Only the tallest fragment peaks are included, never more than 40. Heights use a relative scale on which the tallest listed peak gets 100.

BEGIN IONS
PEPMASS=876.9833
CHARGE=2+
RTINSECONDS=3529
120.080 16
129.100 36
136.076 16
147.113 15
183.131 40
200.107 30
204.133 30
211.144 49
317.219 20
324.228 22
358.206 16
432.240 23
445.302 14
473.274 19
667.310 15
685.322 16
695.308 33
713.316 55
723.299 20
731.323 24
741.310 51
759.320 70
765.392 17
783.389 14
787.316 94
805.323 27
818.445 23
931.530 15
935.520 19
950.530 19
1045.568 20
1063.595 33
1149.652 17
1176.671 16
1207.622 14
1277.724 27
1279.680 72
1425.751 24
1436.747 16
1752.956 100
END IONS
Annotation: 120.08 [imm. F]; 136.08 [imm. Y]; 147.11 [y1+]; 200.11 [b2+]; 950.53 [y8+]; 1063.60 [y9+]; 1277.72 [y11+]; 1752.96 [precursor+]
Best match: AQFETILNYIDIGKK
Probability: 90%
PTMs: none; Molecular formula: C81H129N19O24; Calculated monoisotopic mass: 1751.9458 Da; Matched intensity: 21%; Cleavages seen: 5 of 14; Order taken from the database: A1-Q2, F3-E4, T5-I6, N8-K14

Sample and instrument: Digestion of the proteins employed trypsin.